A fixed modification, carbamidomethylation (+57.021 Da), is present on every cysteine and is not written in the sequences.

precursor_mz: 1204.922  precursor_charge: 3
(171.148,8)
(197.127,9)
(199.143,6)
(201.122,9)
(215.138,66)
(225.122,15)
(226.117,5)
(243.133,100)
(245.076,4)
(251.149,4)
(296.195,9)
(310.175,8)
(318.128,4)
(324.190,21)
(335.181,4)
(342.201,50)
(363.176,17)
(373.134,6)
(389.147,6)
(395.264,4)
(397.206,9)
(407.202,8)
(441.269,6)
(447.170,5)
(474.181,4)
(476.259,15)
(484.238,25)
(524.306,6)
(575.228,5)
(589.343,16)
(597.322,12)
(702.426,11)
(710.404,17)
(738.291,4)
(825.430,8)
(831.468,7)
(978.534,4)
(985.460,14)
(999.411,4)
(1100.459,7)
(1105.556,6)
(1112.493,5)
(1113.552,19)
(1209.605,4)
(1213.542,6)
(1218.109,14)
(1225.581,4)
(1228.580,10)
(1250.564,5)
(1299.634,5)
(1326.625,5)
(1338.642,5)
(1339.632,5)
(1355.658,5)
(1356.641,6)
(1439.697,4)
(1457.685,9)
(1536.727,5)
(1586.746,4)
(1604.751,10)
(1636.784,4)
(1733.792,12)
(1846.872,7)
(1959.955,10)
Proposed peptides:
1. ELVVTTDEQYPQHILIEFTQDKCDLLSSYK	99%
Formula: C161H250N38O54S | Theoretical neutral mass: 3611.7705 Da | Protein match: DUF3127 domain-containing protein (Fjoh_1594, A5FJI5)
Ion assignments: internal VV-CO (171.148) | internal VV (199.143) | internal VT (201.122) | a2 (215.138) | b2-H2O (225.122) | internal PQ (226.117) | b2 (243.133) | internal DE (245.076) | internal HI (251.149) | y2 (310.175) | internal TTD (318.128) | b3-H2O (324.190) | b3 (342.201) | internal PQH (363.176) | internal DEQ (373.134) | internal CDL (389.147) | y3 (397.206) | b4 (441.269) | internal TTDE (447.170) | internal TDEQ (474.181) | internal PQHI (476.259) | y4 (484.238) | b5-H2O (524.306) | internal PQHIL (589.343) | y5 (597.322) | internal PQHILI (702.426) | y6 (710.404) | y7 (825.430) | y8 (985.460) | y18^2+ (1105.556) | y9 (1113.552) | y20-NH3^2+ (1209.605) | y20^2+ (1218.109) | y10 (1228.580) | y21^2+ (1299.634) | y11 (1356.641) | y12 (1457.685) | y26^2+ (1586.746) | y13 (1604.751) | b14-NH3 (1636.784) | y14 (1733.792) | y15 (1846.872) | y16 (1959.955)

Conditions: Organism: Flavobacterium johnsoniae UW101. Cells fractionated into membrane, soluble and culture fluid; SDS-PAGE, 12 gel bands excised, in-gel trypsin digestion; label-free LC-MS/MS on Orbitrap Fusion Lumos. The sample: strain: UW101; material: soluble fraction; extract: SDS-PAGE gel bands, trypsin digest. The peptides come from proteins digested with trypsin. Which instrument? Orbitrap Fusion Lumos.